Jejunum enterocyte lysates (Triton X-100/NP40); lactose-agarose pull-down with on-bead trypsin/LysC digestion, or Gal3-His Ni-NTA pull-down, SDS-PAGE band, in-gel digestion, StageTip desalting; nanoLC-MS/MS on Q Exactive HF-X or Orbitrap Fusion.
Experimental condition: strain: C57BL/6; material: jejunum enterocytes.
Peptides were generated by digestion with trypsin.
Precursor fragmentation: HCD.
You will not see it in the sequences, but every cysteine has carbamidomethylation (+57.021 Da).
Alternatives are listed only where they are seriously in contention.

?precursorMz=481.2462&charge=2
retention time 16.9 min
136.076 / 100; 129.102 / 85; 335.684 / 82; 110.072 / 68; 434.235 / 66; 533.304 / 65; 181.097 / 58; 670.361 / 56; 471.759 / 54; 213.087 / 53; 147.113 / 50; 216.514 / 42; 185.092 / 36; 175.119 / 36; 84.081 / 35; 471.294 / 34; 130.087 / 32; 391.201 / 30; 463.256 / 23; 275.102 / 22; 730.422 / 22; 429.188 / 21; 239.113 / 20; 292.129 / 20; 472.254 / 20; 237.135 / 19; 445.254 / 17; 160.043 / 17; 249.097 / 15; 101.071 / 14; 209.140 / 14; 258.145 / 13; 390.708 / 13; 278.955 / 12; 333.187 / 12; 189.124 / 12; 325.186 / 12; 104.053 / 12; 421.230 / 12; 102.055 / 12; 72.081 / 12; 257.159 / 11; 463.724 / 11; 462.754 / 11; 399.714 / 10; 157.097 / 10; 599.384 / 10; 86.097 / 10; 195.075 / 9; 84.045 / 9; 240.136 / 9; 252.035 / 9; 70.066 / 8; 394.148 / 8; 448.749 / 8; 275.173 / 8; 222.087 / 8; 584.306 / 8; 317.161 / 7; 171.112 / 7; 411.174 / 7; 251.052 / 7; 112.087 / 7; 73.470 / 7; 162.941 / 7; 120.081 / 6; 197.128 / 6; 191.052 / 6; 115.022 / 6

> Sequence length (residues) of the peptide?
The peptide is 8 residues long.

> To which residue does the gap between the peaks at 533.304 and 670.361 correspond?
Taking the difference yields 137.057, in agreement with histidine (H), residue mass 137.059.

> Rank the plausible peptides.
#1 YQHVTGTR | firm

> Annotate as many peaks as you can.
136.076 Imm-Y; 335.684 y6^2+; 110.072 Imm-H; 434.235 y4; 533.304 y5; 670.361 y6; 175.119 y1; 391.201 y7-NH3^2+; 275.102 b2-NH3; 429.188 b3; 292.129 b2; 101.071 Imm-Q; 258.145 int(VTG); 390.708 y7-H2O^2+; 333.187 y3; 72.081 Imm-V; 399.714 y7^2+; 84.045 Imm-Q-NH3; 240.136 int(VTG-H2O); 411.174 b3-H2O; 112.087 Imm-R-NH3

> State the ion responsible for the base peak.
At m/z 136.076: Imm-Y, corresponding to the immonium ion of tyrosine.

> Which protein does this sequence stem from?
Mitochondrial intermediate peptidase (Mipep, A6H611), residues 508 to 515.

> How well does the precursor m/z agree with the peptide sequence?
With a calculated m/z of 481.2461, the error comes to +0.1 ppm.